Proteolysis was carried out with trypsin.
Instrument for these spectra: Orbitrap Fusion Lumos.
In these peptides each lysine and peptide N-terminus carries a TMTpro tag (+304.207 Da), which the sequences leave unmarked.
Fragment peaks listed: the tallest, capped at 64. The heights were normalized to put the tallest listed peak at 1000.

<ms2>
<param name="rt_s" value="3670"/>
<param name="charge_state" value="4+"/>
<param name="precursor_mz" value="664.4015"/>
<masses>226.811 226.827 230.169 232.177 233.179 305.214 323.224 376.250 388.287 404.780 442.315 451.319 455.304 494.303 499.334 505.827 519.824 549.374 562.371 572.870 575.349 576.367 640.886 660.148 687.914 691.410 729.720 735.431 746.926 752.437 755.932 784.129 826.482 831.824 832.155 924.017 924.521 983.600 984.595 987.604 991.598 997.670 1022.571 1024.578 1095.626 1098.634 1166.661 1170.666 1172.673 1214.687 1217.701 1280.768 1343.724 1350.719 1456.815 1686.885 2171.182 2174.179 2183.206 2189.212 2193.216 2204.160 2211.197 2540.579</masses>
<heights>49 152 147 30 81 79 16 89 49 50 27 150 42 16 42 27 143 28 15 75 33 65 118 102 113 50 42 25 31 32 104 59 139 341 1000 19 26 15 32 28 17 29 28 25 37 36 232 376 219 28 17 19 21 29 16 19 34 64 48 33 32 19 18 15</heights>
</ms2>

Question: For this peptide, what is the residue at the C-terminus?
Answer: Lysine (K).

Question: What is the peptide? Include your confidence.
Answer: AKTELETEFNKK
Conf.: 99%

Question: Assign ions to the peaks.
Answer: 451.319 y1, 519.824 b4^2+, 640.886 b6^2+, 687.914 y6^2+, 755.932 b8^2+, 660.148 precursor-NH3^4+, 376.250 b1, 305.214 cleaved tag, 572.870 y4^2+, 576.367 b5^2+, 404.780 b2^2+, 691.410 b7^2+, 455.304 b3^2+, 499.334 y3^2+, 752.437 y7^2+, 746.926 b8-H2O^2+, 997.670 y3, 442.315 y2^2+, 924.521 y10^2+ M+1, 735.431 b11^3+, 924.017 y10^2+, 1280.768 b6

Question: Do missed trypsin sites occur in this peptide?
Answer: 2 missed: after K2 and K11.

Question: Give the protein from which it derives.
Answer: OmpH protein (ompH, Q6MMX8), residues 41 to 52.

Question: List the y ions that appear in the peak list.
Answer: y1, y2, y3, y4, y6, y7 and y10.

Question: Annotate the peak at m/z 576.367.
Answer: m/z: 576.367 | Ion: b5^2+ | Description: the first 5 residues (AKTEL), charge 2+